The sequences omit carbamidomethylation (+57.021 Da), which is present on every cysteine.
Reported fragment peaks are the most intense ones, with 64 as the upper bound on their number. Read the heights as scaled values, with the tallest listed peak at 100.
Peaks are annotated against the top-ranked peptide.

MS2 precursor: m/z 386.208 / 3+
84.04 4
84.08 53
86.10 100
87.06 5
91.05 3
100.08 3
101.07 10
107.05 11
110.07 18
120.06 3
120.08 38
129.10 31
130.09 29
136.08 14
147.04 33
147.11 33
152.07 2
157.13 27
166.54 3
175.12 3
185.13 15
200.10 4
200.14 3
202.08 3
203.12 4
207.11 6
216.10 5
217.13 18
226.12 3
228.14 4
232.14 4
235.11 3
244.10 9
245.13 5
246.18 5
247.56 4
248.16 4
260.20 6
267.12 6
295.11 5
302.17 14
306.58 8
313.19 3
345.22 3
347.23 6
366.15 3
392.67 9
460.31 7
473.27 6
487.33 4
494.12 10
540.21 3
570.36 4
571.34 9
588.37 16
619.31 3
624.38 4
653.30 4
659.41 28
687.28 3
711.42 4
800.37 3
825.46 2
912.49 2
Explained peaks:
Imm-K-17 84.08
Imm-L/I 86.10
Imm-N 87.06
Imm-H 110.07
Imm-F 120.08
y1-18 129.10
y1-17 130.09
y1 147.11
a2 217.13
b2 245.13
y2 260.20
b7(2+) 392.67
y4 487.33
y5 624.38
y6 711.42
y7 825.46
y8 912.49
ID: PFSNSHNLLK, 0.99
Elemental formula: C52H81N15O15
Theoretical neutral mass: 1155.6037 Da
Matched intensity: 52%
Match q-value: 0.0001
Order not fixed by the main ion series: P1-F2

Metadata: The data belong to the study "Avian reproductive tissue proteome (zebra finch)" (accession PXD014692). Sample source (organism): Taeniopygia guttata. Sample conditions: run type: fraction series; extract: RIPA buffer protein extract, SDS-PAGE in-gel tryptic digest. Proteolysis: trypsin. Acquired on Q Exactive with HCD.